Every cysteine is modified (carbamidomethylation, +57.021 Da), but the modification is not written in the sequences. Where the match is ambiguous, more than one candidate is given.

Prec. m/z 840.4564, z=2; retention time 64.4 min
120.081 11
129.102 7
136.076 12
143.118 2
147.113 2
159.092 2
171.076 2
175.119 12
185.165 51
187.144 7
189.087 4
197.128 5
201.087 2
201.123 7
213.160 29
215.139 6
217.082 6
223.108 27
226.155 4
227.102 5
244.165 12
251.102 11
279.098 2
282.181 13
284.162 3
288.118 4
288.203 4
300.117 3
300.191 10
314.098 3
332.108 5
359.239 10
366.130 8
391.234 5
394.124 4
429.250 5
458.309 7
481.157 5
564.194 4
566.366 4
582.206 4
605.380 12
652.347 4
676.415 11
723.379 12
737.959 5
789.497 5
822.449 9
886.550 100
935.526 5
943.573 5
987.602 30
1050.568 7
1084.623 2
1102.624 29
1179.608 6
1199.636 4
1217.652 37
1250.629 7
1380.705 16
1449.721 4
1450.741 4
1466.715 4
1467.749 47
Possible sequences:
1. VISYDDTPLAFVALR, probability 99%
Formula: C78H122N18O23 | Calculated mass: 1678.8930 Da | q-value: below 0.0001 | Measured neutral mass: 1678.898 Da
Peaks accounted for:
120.081 11 imm F
129.102 7 unassigned
136.076 12 imm Y
143.118 2 unassigned
147.113 2 unassigned
159.092 2 unassigned
171.076 2 unassigned
175.119 12 y1
185.165 51 a2
187.144 7 unassigned
189.087 4 internal DT-CO
197.128 5 unassigned
201.087 2 unassigned
201.123 7 internal IS
213.160 29 b2
215.139 6 unassigned
217.082 6 internal DT
223.108 27 internal SY-CO
226.155 4 unassigned
227.102 5 unassigned
244.165 12 unassigned
251.102 11 internal SY
279.098 2 internal YD
282.181 13 b3-H2O
284.162 3 unassigned
288.118 4 unassigned
288.203 4 y2
300.117 3 unassigned
300.191 10 b3
314.098 3 internal DDT-H2O
332.108 5 internal DDT
359.239 10 y3
366.130 8 internal SYD
391.234 5 unassigned
394.124 4 internal YDD
429.250 5 internal PLAF
458.309 7 y4
481.157 5 internal SYDD
564.194 4 unassigned
566.366 4 unassigned
582.206 4 unassigned
605.380 12 y5
652.347 4 unassigned
676.415 11 y6
723.379 12 unassigned
737.959 5 unassigned
789.497 5 y7
822.449 9 unassigned
886.550 100 y8
935.526 5 unassigned
943.573 5 unassigned
987.602 30 y9
1050.568 7 unassigned
1084.623 2 y10-H2O
1102.624 29 y10
1179.608 6 unassigned
1199.636 4 y11-H2O
1217.652 37 y11
1250.629 7 unassigned
1380.705 16 y12
1449.721 4 unassigned
1450.741 4 unassigned
1466.715 4 unassigned
1467.749 47 y13

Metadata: Protease: trypsin. Mass spectrometer Q Exactive HF, fragmentation HCD.